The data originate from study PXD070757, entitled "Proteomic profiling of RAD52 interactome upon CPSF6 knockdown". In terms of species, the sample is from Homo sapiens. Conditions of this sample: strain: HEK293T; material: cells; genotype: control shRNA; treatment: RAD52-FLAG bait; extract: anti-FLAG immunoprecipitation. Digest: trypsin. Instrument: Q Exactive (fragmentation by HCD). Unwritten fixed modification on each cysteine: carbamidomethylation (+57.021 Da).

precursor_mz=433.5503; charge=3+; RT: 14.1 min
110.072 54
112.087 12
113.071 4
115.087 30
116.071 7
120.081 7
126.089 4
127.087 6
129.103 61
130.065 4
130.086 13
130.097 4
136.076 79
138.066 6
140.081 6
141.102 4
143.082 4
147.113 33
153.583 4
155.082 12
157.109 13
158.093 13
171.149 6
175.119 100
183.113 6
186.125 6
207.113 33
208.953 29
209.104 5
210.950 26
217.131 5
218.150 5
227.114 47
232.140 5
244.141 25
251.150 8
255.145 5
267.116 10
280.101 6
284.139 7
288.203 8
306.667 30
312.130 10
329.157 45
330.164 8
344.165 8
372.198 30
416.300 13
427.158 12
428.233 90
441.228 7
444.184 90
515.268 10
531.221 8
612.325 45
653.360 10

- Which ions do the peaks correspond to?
  175.12: y1 | 515.27: y4 | 612.33: y5 | 306.67: y5^2 | 428.23: y7^2 | 329.16: b3 | 444.18: b4 | 531.22: b5 | 344.17: b6^2 | 157.11: y1-18 | 158.09: y1-17 | 441.23: y3-17 | 312.13: b3-17 | 427.16: b4-17 | 127.09: internal PG-28 | 155.08: internal PG | 244.14: internal SR | 284.14: internal PW | 112.09: imm(R-17)

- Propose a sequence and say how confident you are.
  RGDDSRPGPWR (0.99)

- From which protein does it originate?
  Eukaryotic translation initiation factor 3 subunit A (EIF3A, Q14152), residues 1160 to 1170.

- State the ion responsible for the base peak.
  Ion y1 is the peak at m/z 175.119: the last residue (R), charge 1+.